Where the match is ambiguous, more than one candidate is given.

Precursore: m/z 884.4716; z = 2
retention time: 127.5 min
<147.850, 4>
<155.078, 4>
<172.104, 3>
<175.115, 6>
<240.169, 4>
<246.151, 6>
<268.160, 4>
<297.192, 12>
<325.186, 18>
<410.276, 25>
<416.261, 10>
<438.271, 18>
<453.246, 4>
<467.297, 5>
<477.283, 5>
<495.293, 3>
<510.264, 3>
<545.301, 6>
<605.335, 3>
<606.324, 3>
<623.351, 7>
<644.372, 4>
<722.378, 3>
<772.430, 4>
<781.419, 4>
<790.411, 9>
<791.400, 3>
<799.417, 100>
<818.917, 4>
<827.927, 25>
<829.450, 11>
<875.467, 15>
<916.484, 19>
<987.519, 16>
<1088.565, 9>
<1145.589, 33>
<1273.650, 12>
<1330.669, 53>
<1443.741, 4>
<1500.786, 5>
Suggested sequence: IGPGIGQGTASGGAVEGIAR (very strong, 99%)
Modified residues: none
Molecular formula: C74H126N24O26
Monoisotopic mass: 1766.9275 Da
Matched intensity: 94%
Cleavages seen: 15 of 19
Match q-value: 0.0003
Peptide ends: one end was not made by the enzyme
Stretches of unproven order: G13-A14, G17-R20
Fragment annotation: 240.17 [a3], 297.19 [a4], 325.19 [b4], 410.28 [a5], 416.26 [y4], 438.27 [b5], 453.25 [int. PGIGQ], 467.30 [a6], 477.28 [b6-18], 495.29 [b6], 510.26 [int. PGIGQG], 545.30 [y5], 605.34 [b7-18], 606.32 [b7-17], 623.35 [b7], 644.37 [y6], 722.38 [y16^2], 772.43 [y8], 781.42 [b9], 790.41 [y18-18^2], 799.42 [y18^2], 818.92 [y19-18^2], 827.93 [y19^2], 829.45 [y9], 875.47 [prec-18^2], 916.48 [y10], 987.52 [y11], 1088.57 [y12], 1145.59 [y13], 1273.65 [y14], 1330.67 [y15], 1443.74 [y16], 1500.79 [y17]

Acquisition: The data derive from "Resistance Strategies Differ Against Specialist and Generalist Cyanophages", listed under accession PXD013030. For digestion, trypsin was used. Note that the data were acquired on Q Exactive with HCD fragmentation.